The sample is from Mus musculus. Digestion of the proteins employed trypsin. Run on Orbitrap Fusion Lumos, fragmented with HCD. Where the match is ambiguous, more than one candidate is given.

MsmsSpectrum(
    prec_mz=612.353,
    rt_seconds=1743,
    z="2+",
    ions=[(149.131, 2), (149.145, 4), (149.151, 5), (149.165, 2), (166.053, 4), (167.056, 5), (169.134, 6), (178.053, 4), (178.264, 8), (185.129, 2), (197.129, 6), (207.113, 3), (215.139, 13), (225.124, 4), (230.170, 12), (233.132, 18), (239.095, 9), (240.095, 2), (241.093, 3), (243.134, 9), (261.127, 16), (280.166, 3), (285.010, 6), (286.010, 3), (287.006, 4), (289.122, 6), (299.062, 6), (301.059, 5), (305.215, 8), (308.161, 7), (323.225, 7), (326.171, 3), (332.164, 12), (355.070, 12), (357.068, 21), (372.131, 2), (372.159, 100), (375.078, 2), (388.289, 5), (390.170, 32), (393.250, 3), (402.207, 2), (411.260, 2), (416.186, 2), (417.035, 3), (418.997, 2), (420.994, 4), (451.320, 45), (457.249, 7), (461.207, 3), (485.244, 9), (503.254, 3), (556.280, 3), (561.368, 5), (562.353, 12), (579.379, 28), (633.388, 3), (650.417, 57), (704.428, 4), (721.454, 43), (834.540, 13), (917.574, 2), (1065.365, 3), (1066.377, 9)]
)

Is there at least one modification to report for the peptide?
Yes (oxidation on M3 and a TMTpro tag on K8).

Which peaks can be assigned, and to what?
  185.13 int IA
  215.14 a2
  225.12 b2-H2O
  233.13 int IM[Oxidation]-CO
  243.13 b2
  261.13 int IM[Oxidation]
  305.22 whole tag
  326.17 b3-CH4SO
  332.16 int M[Oxidation]IA
  372.16 b3-H2O
  390.17 b3
  451.32 y1
  485.24 b4-H2O
  503.25 b4
  556.28 b5-H2O
  561.37 y2-H2O
  562.35 y2-NH3
  579.38 y2
  633.39 y3-NH3
  650.42 y3
  704.43 y4-NH3
  721.45 y4
  834.54 y5
  917.57 y6-CH4SO

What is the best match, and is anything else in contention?
EIM[Oxidation]IAAQK[TMTpro] (99%)